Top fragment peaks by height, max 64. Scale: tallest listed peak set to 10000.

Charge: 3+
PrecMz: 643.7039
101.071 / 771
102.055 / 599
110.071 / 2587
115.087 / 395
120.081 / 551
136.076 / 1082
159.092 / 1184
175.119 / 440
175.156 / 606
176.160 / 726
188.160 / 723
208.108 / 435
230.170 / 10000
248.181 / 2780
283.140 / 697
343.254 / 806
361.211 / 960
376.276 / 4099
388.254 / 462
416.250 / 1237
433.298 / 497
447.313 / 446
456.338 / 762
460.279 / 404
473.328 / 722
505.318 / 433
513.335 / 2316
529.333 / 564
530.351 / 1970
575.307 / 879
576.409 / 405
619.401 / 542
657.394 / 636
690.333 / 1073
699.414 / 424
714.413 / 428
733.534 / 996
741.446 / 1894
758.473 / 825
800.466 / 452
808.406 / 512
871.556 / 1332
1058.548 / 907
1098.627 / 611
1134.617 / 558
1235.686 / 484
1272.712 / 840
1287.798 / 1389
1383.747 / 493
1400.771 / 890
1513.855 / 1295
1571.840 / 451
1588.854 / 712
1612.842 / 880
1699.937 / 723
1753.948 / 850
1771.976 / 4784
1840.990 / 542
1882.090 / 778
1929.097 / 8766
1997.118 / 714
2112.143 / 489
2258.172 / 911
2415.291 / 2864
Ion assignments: 101.071 [immonium Q] | 102.055 [immonium E] | 159.092 [immonium W] | 230.170 [intact tag] | 376.276 [y(1)] | 388.254 [a(1)] | 416.250 [b(1)] | 505.318 [y(2)] | 529.333 [b(2)] | 657.394 [b(3)] | 714.413 [b(4)] | 741.446 [y(4)-17] | 758.473 [y(4)] | 871.556 [y(5)] | 1058.548 [b(7)] | 1272.712 [y(9)] | 1383.747 [y(10)-17] | 1400.771 [y(10)] | 1513.855 [y(11)] | 1929.097 [precursor]
Sequence: [TMT6plex]-WLQGSQELPREK[TMT6plex]
Match confidence: 99%
Alternative assignments: none
Modifications: a TMT 6/10/11-plex tag on the N-terminus and a TMT 6/10/11-plex tag on K12 | Calculated mass: 1928.0885 Da | Mass error: +0.7 ppm | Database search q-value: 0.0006 | Neutral mass: 1928.090 Da | Residues whose order the peaks leave open: S5-E7, P9-R10

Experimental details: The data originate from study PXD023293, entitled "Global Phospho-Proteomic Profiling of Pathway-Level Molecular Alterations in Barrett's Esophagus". Derived from Homo sapiens. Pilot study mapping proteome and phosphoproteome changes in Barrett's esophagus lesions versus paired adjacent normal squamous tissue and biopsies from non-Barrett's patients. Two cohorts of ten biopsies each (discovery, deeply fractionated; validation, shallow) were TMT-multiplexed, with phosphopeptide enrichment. Biopsies lysed in 8 M urea, homogenized, reduced/alkylated, trypsin digested, TMT-11plex labelled and pooled; offline reverse-phase fractionation (discovery cohort); TiO2 phosphopeptide enrichment; Easy nLC 1200 nanoflow LC on Q Exactive HF-X, HCD; MaxQuant search. Conditions of this sample: material: esophageal biopsy; multiplexed: Barrett's esophagus, paired adjacent normal and non-Barrett's control biopsies. The digestion used trypsin. What were the spectra measured on? Q Exactive HF-X. Note that fragments of known charge are reported as if singly charged.